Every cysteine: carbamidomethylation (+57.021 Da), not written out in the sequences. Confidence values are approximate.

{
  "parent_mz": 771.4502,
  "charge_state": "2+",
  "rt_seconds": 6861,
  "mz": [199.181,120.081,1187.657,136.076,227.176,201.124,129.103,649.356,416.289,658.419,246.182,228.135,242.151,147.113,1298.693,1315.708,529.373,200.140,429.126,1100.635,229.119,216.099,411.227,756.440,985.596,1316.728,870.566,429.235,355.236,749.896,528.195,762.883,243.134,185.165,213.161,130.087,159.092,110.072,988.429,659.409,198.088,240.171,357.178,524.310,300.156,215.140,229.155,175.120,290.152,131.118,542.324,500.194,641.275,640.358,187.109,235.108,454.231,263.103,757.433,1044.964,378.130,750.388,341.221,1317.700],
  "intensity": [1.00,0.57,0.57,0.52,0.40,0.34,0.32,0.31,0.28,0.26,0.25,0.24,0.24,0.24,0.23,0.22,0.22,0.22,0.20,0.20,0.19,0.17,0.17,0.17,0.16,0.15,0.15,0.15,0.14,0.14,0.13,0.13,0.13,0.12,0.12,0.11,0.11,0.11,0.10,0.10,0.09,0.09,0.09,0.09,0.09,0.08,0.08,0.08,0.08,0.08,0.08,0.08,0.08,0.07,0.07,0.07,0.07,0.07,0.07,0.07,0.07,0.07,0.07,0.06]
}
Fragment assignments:
  147.113 y1 +K
  246.182 y2 +V
  416.289 y4 +GI
  529.373 y5 +L
  658.419 y6 +E
  870.566 y8 +VL
  985.596 y9 +D
  1187.657 y11 +SD
  1315.708 y12 +Q
  227.176 b2 +LL
  355.236 b3 +Q
  129.103 y1-H2O
  130.087 y1-NH3
  229.155 y2-NH3
  1298.693 y12-NH3
  649.356 y12-H2O(2+)
  199.181 a2
  185.165 int(VL-CO)
  198.088 int(QS-H2O)
  213.161 int(VL)
  215.140 int(LE-CO)
  216.099 int(QS)
  242.151 int(LQ)
  243.134 int(LE)
  300.156 int(ELG)
Likeliest peptide: LLQSDDVLELGIVK (high, 99%)
PTMs: none | Elemental formula: C69H120N16O23 | Theoretical neutral mass: 1540.8712 Da | Precursor mass error: +9.5 ppm | Share of listed intensity explained: 52% | Protein match: Apoptosis inhibitor 5 (NEMVEDRAFT_v1g133978, A7SVC3) | Residues: 107-120 | Organism: Nematostella vectensis | Cleavage: one end was not made by the enzyme

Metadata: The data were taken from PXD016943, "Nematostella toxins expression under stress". Organism of origin: Nematostella vectensis. Sample details: material: whole polyps (3 females pooled); strain: North Carolina population; treatment: control (20 °C, normal conditions). Proteolysis: trypsin. The measurements used Q Exactive as the mass spectrometer and HCD for fragmentation.